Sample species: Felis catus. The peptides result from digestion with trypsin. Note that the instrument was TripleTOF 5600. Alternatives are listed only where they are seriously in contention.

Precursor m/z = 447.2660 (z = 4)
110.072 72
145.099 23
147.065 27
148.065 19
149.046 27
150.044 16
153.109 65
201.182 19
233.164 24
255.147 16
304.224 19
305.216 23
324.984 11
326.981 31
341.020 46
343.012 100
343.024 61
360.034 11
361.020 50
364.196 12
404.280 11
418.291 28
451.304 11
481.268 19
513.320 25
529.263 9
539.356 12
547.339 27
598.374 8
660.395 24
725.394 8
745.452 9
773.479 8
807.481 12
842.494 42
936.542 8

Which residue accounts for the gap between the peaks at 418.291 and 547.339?
The gap is 129.048, which matches glutamate (E), residue mass 129.043.

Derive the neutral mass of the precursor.
1785.035 Da, from (m/z − 1.00728) × 4.

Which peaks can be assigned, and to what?
451.304 -> y1, 598.374 -> y2, 745.452 -> y3, 842.494 -> y4, 418.291 -> b1, 547.339 -> b2, 807.481 -> b4, 110.072 -> immonium H

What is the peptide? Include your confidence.
(itraq8)-LEIFHPFFK(itraq8) (prob. 99%)

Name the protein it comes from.
Rho GTPase-activating protein 35 (ARHGAP35, A0ABI8AFX5), residues 931 to 939.